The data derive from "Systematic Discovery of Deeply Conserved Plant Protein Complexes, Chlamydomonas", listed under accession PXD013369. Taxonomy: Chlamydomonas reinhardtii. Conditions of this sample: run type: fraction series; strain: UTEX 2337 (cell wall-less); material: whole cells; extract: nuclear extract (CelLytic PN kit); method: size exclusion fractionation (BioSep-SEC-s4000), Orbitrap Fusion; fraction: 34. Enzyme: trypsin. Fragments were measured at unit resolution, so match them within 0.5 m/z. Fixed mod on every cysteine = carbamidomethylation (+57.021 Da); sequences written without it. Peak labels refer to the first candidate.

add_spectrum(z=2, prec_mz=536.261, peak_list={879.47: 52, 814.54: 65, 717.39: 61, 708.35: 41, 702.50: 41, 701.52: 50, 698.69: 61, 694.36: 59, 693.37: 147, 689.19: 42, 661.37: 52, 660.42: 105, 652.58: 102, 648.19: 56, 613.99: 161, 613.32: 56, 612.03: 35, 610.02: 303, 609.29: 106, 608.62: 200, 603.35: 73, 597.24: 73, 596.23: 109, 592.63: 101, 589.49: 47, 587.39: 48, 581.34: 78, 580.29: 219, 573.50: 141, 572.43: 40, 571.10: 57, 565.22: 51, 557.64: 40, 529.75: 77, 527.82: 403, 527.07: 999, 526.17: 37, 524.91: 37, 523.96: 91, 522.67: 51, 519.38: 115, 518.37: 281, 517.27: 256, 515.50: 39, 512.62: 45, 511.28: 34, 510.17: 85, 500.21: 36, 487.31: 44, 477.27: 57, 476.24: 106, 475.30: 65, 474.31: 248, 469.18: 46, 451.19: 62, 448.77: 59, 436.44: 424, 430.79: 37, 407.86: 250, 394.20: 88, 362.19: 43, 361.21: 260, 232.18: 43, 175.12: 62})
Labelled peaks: parent-H2O++ (527.07), y8++ (436.44), y2 (361.21), y7++ (407.86), y3 (474.31), b7-H2O (580.29), b8-H2O (693.37), y5 (660.42), b5-H2O (394.20), b7-H2O iso1 (581.34), y4 (603.35), y7 (814.54), y3 iso1 (475.30), y1 (175.12), b6-H2O (451.19), y6 (717.39), b8-H2O iso1 (694.36), b9-H2O (879.47), y5 iso1 (661.37), b6 (469.18), y2 iso1 (362.19)
Suggested sequence: EAGPGGELWR, 99%
Modifications: none | Formula: C47H70N14O15 | Monoisotopic mass: 1070.5145 Da | Intensity explained: 47% | Backbone bonds with an ion: 8 of 9 | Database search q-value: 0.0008 | Organism: Chlamydomonas reinhardtii | Measured neutral mass: 1070.507 Da | Stretches of unproven order: E1-A2